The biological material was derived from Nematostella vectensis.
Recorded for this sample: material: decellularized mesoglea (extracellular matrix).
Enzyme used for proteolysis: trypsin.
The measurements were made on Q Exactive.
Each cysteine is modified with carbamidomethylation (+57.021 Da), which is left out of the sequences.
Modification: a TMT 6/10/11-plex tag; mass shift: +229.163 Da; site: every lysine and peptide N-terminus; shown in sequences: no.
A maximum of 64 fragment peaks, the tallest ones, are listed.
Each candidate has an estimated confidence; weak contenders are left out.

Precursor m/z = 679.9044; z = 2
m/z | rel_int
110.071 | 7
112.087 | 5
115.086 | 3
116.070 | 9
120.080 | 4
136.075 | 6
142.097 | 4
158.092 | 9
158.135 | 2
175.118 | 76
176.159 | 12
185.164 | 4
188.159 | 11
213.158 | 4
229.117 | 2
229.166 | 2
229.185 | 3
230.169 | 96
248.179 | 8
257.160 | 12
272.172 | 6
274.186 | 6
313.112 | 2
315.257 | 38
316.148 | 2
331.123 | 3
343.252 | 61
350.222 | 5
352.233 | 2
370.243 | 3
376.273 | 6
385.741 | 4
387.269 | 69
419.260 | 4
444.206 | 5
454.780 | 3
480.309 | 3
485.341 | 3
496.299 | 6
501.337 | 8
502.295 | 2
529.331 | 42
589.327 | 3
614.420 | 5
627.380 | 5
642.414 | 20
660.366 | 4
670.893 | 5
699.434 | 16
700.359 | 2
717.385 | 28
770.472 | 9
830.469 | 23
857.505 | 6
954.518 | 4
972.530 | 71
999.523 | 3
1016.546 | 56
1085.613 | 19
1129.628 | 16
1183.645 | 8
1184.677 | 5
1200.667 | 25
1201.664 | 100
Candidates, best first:
* LWIGASDLVR - 99%
Molecular formula: C60[13C]4H104N15[15N]O16
Calculated monoisotopic mass: 1357.7921 Da
Precursor mass error: +1.6 ppm
Intensity explained: 72%
Bond coverage: 9 of 9
Protein's organism: Nematostella vectensis
Fragment matches: [(112.087, "imm R-NH3"), (158.092, "y1-NH3"), (175.118, "y1"), (185.164, "internal-LV-CO"), (213.158, "internal-LV"), (229.117, "internal-DL"), (230.169, "whole tag"), (257.160, "y2-NH3"), (274.186, "y2"), (315.257, "a1"), (316.148, "internal-SDL"), (331.123, "internal-GASD"), (343.252, "b1"), (370.243, "y3-NH3"), (387.269, "y3"), (501.337, "a2"), (502.295, "y4"), (529.331, "b2"), (589.327, "y5"), (614.420, "a3"), (642.414, "b3"), (660.366, "y6"), (670.893, "parent-H2O 2+"), (699.434, "b4"), (700.359, "y7-NH3"), (717.385, "y7"), (770.472, "b5"), (830.469, "y8"), (857.505, "b6"), (954.518, "b7-H2O"), (972.530, "b7"), (999.523, "y9-NH3"), (1016.546, "y9"), (1085.613, "b8"), (1184.677, "b9")]